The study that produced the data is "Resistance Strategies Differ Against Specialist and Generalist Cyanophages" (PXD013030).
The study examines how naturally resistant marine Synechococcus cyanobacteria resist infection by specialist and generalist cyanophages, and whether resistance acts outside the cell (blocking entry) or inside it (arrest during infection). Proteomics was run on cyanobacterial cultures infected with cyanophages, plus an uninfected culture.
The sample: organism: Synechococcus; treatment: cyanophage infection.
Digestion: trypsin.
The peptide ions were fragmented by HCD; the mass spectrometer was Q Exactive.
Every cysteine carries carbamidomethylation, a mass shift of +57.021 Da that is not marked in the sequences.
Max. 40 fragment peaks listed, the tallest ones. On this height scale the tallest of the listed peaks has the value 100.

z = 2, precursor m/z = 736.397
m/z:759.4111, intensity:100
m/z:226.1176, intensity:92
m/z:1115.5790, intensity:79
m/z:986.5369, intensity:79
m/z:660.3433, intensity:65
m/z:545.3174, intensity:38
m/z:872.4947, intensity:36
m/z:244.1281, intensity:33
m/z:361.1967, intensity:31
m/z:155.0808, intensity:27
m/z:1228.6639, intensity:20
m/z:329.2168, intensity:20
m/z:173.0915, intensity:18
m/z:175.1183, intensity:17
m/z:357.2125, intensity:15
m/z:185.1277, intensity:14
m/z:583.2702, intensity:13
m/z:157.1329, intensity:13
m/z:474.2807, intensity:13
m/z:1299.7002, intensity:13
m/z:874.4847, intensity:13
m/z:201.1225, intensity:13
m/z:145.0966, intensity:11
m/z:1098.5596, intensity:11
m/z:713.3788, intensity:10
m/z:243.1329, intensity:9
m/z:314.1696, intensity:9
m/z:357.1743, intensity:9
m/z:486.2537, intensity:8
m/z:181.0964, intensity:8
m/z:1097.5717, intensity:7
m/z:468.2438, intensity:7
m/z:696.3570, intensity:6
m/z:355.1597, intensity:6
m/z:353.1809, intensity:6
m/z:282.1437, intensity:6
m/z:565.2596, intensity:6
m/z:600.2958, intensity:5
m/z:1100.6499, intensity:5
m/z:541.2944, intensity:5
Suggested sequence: ATALENLVDAIWR
Reliability: 99%
Mods: none; Molecular formula: C66H106N18O20; Calculated monoisotopic mass: 1470.7831 Da; Matched intensity: 93%; Backbone bonds with an ion: 11 of 12; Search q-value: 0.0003; Stretches of unproven order: A1-T2
Marked peaks:
145.0966 → a2
155.0808 → b2-H2O
157.1329 → internal-AL-CO
173.0915 → b2
175.1183 → y1
185.1277 → internal-AL
226.1176 → b3-H2O
243.1329 → internal-LE
244.1281 → b3
314.1696 → internal-ALE
329.2168 → a4
357.1743 → internal-LEN
357.2125 → b4
361.1967 → y2
468.2438 → b5-H2O
474.2807 → y3
486.2537 → b5
545.3174 → y4
583.2702 → b6-NH3
600.2958 → b6
660.3433 → y5
696.3570 → b7-NH3
713.3788 → b7
759.4111 → y6
872.4947 → y7
986.5369 → y8
1097.5717 → y9-H2O
1098.5596 → y9-NH3
1115.5790 → y9
1228.6639 → y10
1299.7002 → y11